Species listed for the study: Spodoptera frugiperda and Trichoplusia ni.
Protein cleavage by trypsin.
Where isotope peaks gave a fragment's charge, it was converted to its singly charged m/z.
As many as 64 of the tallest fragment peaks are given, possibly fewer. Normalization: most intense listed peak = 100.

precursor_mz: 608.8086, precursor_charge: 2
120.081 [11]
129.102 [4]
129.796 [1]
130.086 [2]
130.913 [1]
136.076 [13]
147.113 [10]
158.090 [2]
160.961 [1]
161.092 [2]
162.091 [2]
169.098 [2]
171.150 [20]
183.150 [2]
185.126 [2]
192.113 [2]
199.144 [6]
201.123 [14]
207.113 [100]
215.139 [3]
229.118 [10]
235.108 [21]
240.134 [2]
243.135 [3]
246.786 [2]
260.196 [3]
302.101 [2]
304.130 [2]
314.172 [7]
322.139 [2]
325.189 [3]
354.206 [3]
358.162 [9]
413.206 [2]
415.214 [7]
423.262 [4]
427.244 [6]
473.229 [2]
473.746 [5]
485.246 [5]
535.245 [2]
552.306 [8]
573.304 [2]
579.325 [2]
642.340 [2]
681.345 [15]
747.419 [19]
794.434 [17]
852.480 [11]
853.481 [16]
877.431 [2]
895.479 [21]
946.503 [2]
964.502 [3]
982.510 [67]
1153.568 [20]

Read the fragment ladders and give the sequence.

The precursor's neutral mass is 1215.603 Da, given m/z 608.8086 and charge 2+.

y ions, from the C-terminus, starting at water plus a proton (19.018):
y1 147.113: +128.095 = K
y2 260.196: +113.083 = L/I
y3 423.262: +163.066 = Y
y4 552.306: +129.044 = E
y5 681.345: +129.039 = E
y6 794.434: +113.089 = L/I
y7 895.479: +101.045 = T
y8 982.510: +87.031 = S
From: last y ion; to: whole peptide (MH+); difference: 234.10 = tentatively A + Y, or F + S, or H + P, order unknown

Stepping through the b ions from the N-terminus, beginning from a proton (1.007):
b2 235.108: +234.101 = tentatively A + Y, or F + S, or H + P, order unknown
b3 322.139: +87.031 = S

That gives (234.101 Da)STLEEYLK; these steps do not settle the rest. Any L could be I.

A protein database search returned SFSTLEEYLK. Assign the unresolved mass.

234.101: SF, 234.100 by calculation
Whole peptide: calculated 1215.602 Da, measured 1215.603.

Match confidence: 0.99
Fragment matches: 120.081 immonium F; 129.102 y1-H2O; 130.086 y1-NH3; 136.076 immonium Y; 147.113 y1; 207.113 a2; 215.139 internal-TL; 235.108 b2; 243.135 internal-LE; 260.196 y2; 304.130 b3-H2O; 322.139 b3; 423.262 y3; 535.245 internal-LEEY; 552.306 y4; 681.345 y5; 794.434 y6; 895.479 y7; 964.502 y8-H2O; 982.510 y8